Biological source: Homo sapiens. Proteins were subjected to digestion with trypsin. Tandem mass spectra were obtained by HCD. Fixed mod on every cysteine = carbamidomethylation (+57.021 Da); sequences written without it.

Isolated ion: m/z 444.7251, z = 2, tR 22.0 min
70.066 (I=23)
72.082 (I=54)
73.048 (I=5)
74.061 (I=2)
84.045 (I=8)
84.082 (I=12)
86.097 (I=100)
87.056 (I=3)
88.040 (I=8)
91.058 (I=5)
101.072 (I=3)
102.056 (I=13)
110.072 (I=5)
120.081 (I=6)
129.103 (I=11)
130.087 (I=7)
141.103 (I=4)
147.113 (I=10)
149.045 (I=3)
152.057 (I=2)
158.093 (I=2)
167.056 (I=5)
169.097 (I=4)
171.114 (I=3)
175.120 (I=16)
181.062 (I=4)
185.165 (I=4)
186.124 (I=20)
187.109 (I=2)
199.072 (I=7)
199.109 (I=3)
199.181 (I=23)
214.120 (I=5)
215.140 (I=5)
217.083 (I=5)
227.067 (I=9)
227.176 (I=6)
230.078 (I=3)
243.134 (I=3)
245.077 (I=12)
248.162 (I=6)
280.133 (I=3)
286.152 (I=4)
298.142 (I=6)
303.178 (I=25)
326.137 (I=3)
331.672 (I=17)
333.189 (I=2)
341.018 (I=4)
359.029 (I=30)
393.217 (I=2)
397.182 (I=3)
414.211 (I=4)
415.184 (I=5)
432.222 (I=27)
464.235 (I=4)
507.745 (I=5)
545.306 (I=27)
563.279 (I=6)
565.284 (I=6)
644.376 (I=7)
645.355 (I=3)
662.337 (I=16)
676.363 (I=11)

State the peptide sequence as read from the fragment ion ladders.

The precursor sits at m/z 444.7251 with charge 2+, so the neutral mass is 887.436 Da.

y ladder as read from the C-terminus, with water plus a proton (19.018) as the base:
y1 175.120: +156.102 = R
y2 303.178: +128.058 = Q
y3 432.222: +129.044 = E
y4 545.306: +113.084 = L/I
y5 644.376: +99.070 = V
Delta mass, final y ion to intact peptide (MH+): 244.07 = a gap (could be D + E, in either order)

So far the sequence reads <244.07>VLEQR, with masses in place of the unread parts. Leu and Ile weigh the same, so both are written L.

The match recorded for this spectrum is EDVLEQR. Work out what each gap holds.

ED weighs 244.070, for the gap of 244.07.
Total: 887.435 Da calculated, 887.436 Da from the precursor.

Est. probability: 0.99
Explained peaks:
* 175.120 = y1
* 303.178 = y2
* 432.222 = y3
* 545.306 = y4
* 644.376 = y5
* 245.077 = b2
* 158.093 = y1-NH3
* 286.152 = y2-NH3
* 414.211 = y3-H2O
* 227.067 = b2-H2O
* 326.137 = b3-H2O
* 102.056 = a1
* 217.083 = a2
* 215.140 = internal-LE-CO
* 243.134 = internal-LE
* 72.082 = imm(V)
* 84.045 = imm(E-H2O)
* 86.097 = imm(L/I)
* 88.040 = imm(D)
* 101.072 = imm(Q)